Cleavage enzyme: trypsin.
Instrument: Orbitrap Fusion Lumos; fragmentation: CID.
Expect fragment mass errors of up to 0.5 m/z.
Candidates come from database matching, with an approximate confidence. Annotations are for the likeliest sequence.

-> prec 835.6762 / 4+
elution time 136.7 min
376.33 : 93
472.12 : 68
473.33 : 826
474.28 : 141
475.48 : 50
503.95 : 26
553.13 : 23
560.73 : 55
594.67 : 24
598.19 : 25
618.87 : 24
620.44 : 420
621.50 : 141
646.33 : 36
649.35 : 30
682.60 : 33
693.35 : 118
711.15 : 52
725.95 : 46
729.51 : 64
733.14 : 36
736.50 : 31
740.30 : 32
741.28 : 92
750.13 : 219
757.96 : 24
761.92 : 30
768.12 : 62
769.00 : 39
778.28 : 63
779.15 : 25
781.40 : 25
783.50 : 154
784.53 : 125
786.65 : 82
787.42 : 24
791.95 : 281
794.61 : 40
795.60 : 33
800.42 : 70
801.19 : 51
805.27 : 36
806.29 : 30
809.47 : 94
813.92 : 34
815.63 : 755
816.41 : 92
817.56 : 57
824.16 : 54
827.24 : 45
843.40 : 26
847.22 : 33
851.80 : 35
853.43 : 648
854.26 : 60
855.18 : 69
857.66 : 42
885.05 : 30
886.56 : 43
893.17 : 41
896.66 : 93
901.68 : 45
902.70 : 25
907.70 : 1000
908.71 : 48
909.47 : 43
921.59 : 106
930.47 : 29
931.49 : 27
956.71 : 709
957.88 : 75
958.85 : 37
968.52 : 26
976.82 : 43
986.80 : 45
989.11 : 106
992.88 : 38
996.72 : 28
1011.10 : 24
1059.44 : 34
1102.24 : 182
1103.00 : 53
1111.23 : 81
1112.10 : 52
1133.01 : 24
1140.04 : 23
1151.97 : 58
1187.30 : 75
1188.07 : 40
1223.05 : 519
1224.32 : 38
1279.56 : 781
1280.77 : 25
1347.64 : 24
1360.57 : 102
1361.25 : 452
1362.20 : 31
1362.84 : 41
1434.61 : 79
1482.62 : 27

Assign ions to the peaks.
y1: 376.33
y2: 473.33
y2 iso1: 474.28
y3: 620.44
y3 iso1: 621.50
b11++: 693.35
b12++: 750.13
y4: 783.50
b13++: 800.42
y5: 896.66
y14++: 921.59
b16++: 989.11
b18++: 1102.24
b21++: 1223.05
b22++: 1279.56
b23++: 1360.57

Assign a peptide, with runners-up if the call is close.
{"[+229.1629]-HLGADGVYLDDLTDM[+15.9949]DPEVAALYFPK[+229.1629]": "very strong"}

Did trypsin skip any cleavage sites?
Count: 0.

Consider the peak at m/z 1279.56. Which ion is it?
The ion at m/z 1279.56 is b22++, corresponding to the first 22 residues (HLGADGVYLDDLTDMDPEVAAL), charge 2+.

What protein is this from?
Phosphatidate phosphatase LPIN1 (LPIN1, Q14693), residues 391 to 416.

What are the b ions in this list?
b11, b12, b13, b16, b18, b21, b22 and b23.